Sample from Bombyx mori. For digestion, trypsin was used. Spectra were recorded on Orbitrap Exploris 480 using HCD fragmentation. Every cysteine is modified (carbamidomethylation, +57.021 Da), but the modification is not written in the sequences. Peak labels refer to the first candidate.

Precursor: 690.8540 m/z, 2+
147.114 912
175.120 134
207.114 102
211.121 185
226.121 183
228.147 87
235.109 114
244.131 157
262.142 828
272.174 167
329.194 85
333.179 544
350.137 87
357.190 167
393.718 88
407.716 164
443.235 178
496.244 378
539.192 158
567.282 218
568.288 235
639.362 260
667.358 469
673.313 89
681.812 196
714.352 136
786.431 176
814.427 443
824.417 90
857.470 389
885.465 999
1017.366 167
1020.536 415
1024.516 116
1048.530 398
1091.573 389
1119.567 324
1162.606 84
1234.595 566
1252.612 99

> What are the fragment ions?
147.11 (y1), 207.11 (int(AY-CO)), 211.12 (b2-NH3), 228.15 (b2), 235.11 (int(AY)), 244.13 (y2-H2O), 262.14 (y2), 329.19 (a3), 333.18 (y3), 350.14 (int(YAD)), 357.19 (b3), 407.72 (b7 2+), 443.24 (b8 2+), 496.24 (y4), 567.28 (y5), 568.29 (b5), 639.36 (a6), 667.36 (b6), 714.35 (y6), 786.43 (a7), 814.43 (b7), 857.47 (a8), 885.47 (b8), 1020.54 (a9), 1024.52 (y9), 1048.53 (b9), 1091.57 (a10), 1119.57 (b10), 1234.60 (b11)

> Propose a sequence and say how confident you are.
AREPNVFAYADK (near certain)

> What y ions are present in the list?
y1, y2, y3, y4, y5, y6 and y9.

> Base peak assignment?
m/z 885.465, ion b8, the first 8 residues (AREPNVFA), charge 1+.

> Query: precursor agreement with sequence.
The m/z should be 690.8490 in theory, so the error is +7.3 ppm.